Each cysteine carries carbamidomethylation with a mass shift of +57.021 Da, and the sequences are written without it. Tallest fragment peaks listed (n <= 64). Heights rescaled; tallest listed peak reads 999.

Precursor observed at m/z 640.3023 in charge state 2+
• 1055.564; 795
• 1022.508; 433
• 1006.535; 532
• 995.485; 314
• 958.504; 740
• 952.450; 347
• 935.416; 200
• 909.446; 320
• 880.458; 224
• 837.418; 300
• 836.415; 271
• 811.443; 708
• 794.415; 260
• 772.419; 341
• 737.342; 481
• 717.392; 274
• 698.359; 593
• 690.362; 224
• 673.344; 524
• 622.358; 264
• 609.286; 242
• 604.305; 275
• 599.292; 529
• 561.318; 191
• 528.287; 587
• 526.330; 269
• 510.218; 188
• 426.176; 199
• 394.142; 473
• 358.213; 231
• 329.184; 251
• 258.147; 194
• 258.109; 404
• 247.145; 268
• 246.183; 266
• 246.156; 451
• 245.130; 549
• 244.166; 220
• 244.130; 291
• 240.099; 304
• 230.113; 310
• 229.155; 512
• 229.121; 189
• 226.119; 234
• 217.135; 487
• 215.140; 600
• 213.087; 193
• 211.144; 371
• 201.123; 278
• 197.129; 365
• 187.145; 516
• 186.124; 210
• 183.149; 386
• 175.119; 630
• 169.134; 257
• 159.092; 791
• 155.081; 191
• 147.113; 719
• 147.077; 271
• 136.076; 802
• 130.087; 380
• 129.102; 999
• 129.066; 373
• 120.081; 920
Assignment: EQWVQVM[Oxidation]MGR - low, 60%; or EQWVQVMM[Oxidation]GR - very low, 35%
The site of the modification is ambiguous.
Measured neutral mass: 1278.590 Da
Ions assigned (first sequence):
- 159.092: imm W
- 175.119: y1+
- 230.113: a2+
- 240.099: b2-H2O+
- 258.109: b2+
- 426.176: b3-H2O+
- 510.218: y4+
- 609.286: y5+
- 673.344: y6-CH4SO+
- 737.342: y6+
- 772.419: y7-CH4SO+
- 836.415: y7+

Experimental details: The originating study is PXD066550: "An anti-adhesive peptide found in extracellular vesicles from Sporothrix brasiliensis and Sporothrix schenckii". Sample: Sporothrix sp. Proteins were proteolysed with trypsin. Fragment spectra were generated by HCD and measured on Orbitrap Exploris 480.